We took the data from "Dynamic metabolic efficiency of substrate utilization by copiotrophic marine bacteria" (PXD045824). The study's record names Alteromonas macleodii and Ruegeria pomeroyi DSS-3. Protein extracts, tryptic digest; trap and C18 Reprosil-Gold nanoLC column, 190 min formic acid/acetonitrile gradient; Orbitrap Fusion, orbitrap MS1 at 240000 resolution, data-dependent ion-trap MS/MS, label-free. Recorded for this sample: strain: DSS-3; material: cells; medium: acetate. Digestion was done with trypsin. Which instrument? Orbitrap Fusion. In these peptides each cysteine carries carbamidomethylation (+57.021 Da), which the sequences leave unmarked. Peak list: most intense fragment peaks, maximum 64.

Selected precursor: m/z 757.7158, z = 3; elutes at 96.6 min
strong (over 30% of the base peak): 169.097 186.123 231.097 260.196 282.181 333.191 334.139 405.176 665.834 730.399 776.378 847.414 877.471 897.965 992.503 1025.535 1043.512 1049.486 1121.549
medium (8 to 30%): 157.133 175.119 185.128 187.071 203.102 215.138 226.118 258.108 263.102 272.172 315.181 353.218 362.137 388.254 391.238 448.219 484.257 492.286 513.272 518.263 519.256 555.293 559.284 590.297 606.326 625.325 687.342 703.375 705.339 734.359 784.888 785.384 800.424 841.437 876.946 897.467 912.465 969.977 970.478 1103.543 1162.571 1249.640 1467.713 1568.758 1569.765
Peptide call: GKFDAAITSMKEDGTLNTMIK, probability 99%
Modifications: none | Chemical formula: C97H163N25O33S2 | Error: -1.4 ppm | Backbone bonds with an ion: 15 of 20 | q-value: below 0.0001 | From protein: His/Glu/Gln/Arg/opine family ABC transporter, periplasmic His/Glu/Gln/Arg/opine family-binding protein (SPO1306, Q5LTV6) | Location: 239-259 | Measured neutral mass: 2270.126 Da
Assignments: 157.133 = internal-AI-CO, 169.097 = b2-NH3, 185.128 = internal-AI, 186.123 = b2, 187.071 = internal-DA, 215.138 = internal-IT, 258.108 = internal-DAA, 260.196 = y2, 263.102 = internal-FD, 315.181 = b3-H2O, 333.191 = b3, 334.139 = internal-FDA, 391.238 = y3, 405.176 = internal-FDAA, 448.219 = b4, 492.286 = y4, 519.256 = b5, 590.297 = b6, 606.326 = y5, 625.325 = y11 2+, 703.375 = b7, 734.359 = y13 2+, 776.378 = y14-NH3 2+, 784.888 = y14 2+, 785.384 = y14 2+ M+1, 876.946 = y16 2+, 877.471 = y8, 912.465 = y17 2+, 969.977 = y18 2+, 970.478 = y18 2+ M+1, 992.503 = y9, 1043.512 = y19 2+, 1103.543 = y10-H2O, 1121.549 = y10, 1249.640 = y11, 1467.713 = y13, 1568.758 = y14, 1569.765 = y14 M+1